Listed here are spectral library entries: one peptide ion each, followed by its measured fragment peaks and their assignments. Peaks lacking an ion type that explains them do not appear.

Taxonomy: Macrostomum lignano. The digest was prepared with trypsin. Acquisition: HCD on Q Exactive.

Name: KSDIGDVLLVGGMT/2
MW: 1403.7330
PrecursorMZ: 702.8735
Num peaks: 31
102.055 12 y1-H2O
104.053 100 imm. M
120.066 16 y1
199.108 5 b2-NH3
214.119 20 internal VGG
233.096 24 y2-H2O
246.091 11 internal GGM
251.106 23 y2
270.181 4 internal LVG
272.123 3 internal GDV
286.139 4 internal DIG
290.117 24 y3-H2O
331.160 7 b3
345.159 4 internal VGGM
347.138 39 y4-H2O
365.148 4 y4
385.208 9 internal IGDV
414.725 4 b8(2+)
444.244 6 b4
446.206 4 y5-H2O
616.296 9 b6
687.365 4 a7
697.348 4 b7-H2O
715.363 23 b7
800.449 4 a8
810.434 6 b8-H2O
828.448 33 b8
913.532 4 a9
941.530 32 b9
1040.594 7 b10
1154.643 11 b12
How sure: 0.99

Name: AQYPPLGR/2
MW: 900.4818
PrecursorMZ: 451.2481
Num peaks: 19
101.072 7 imm. Q
112.087 4 imm. R-NH3
136.076 42 imm. Y
158.092 6 y1-NH3
172.108 10 a2
175.119 38 y1
183.077 74 b2-NH3
200.103 100 b2
221.642 7 y4(2+)
232.141 4 y2
270.169 32 y5(2+)
308.197 5 internal PPL
345.225 4 y3
363.165 5 b3
425.250 5 y4-NH3
442.277 45 y4
522.302 9 y5-NH3
539.330 91 y5
702.395 50 y6
How sure: 0.99